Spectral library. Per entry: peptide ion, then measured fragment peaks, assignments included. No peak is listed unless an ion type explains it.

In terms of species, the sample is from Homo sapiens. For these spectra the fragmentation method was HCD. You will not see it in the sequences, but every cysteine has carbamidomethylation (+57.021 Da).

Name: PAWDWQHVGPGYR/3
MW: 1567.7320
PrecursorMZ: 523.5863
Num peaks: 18
110.072 833 imm. H
136.076 279 imm. Y
141.102 661 a2
159.092 561 imm. W
169.097 322 b2
175.119 534 y1
302.112 135 int(WD)
393.208 175 y7++
470.204 145 b4
492.259 195 y4
532.252 123 y5-NH3
549.279 999 y5
607.789 127 y10++
648.348 465 y6
700.832 167 y11++
736.351 160 y12++
785.409 373 y7
913.469 104 y8
Posterior probability: 99%

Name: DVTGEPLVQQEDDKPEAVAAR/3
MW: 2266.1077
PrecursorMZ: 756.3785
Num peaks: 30
159.077 130 int(TG)
175.119 78 y1
183.150 107 int(PL-CO)
185.165 213 int(LV-CO)
187.072 45 int(GE)
187.108 595 a2
211.144 149 int(PL)
213.160 68 int(LV)
215.103 249 b2
288.119 143 int(TGE)
310.213 60 int(PLV)
316.151 89 b3
317.192 70 y3
355.162 78 b4-H2O
373.172 61 b4
474.220 66 a5
484.204 48 b5-H2O
487.299 69 y5
502.214 69 b5
713.394 226 y7
720.347 136 y13-NH3++
728.854 105 y13++
729.358 120 y13++ isotope
778.391 157 y14++
841.487 116 y8
883.459 674 y16++
883.959 999 y16++ isotope
976.489 56 y18++
1027.021 107 y19++
1027.518 172 y19++ isotope
Posterior probability: 99%

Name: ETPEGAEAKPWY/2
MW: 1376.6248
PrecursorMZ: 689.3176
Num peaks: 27
101.071 87 int(GA-CO)
102.055 47 a1
129.066 49 int(GA)
136.076 243 imm. Y
182.081 162 y1
199.108 295 int(TP)
203.102 54 a2
213.087 94 b2-H2O
227.102 337 int(PE)
231.097 86 b2
258.108 46 int(EGA)
284.123 194 int(PEG)
284.139 177 int(PW)
329.146 85 int(GAEA)
355.161 114 int(PEGA)
465.215 323 y3
484.204 45 int(PEGAE)
555.241 108 int(PEGAEA)
565.268 44 y10-H2O++
574.274 999 y10++
593.305 106 y4
664.342 106 y5
793.383 142 y6
864.427 44 y7
921.447 279 y8
1050.487 143 y9
1147.537 112 y10
Posterior probability: 99%

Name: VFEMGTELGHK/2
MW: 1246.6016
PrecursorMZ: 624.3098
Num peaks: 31
110.072 38 imm. H
120.081 573 imm. F
129.103 26 y1-H2O
147.113 46 y1
195.089 49 int(GH)
219.150 999 a2
247.145 610 b2
249.124 129 int(FE-CO)
266.162 64 y2-H2O
277.119 207 int(FE)
284.173 104 y2
323.184 28 y3-H2O
341.194 161 y3
376.188 281 b3
436.719 47 y8++
437.221 48 y8++ isotope
454.278 161 y4
492.235 149 y9-H2O++
501.240 48 y9++
565.313 29 y5-H2O
565.766 28 y10-H2O++
574.776 124 y10++
583.323 75 y5
684.368 111 y6
723.378 68 y7-H2O
741.391 593 y7
854.423 91 y8-H2O
872.432 619 y8
983.465 246 y9-H2O
1001.475 696 y9
1148.545 115 y10
Posterior probability: 99%

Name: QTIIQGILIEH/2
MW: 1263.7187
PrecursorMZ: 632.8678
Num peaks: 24
101.071 242 a1
110.071 587 imm. H
156.076 999 y1
199.180 240 int(II-CO)
202.118 150 a2
212.102 476 b2-H2O
227.175 189 int(II)
230.113 384 b2
242.149 143 int(IQ)
267.108 390 y2-H2O
284.196 135 int(GIL)
285.118 402 y2
299.171 167 int(IQG)
325.186 320 b3-H2O
343.197 183 b3
398.202 280 y3
412.256 155 int(IIQG)
511.287 270 y4
623.858 215 p-H2O++
681.392 372 y6
736.434 137 b7-H2O
792.425 288 y7-NH3
849.521 135 b8-H2O
922.535 185 y8
Posterior probability: 99%

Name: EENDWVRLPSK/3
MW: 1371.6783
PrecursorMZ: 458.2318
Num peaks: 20
102.055 416 a1
112.087 129 imm. R-NH3
129.102 999 y1-H2O
130.086 412 y1-NH3
147.113 474 y1
157.097 90 y3-H2O++
159.091 465 imm. W
230.077 155 int(ND)
231.097 143 a2
234.144 165 y2
241.082 245 b2-H2O
300.694 125 y5++
331.196 321 y3
350.228 264 y6++
443.270 197 y7++
500.784 179 y8++
557.806 141 y9++
600.383 253 y5
699.453 308 y6
885.523 125 y7
Posterior probability: 99%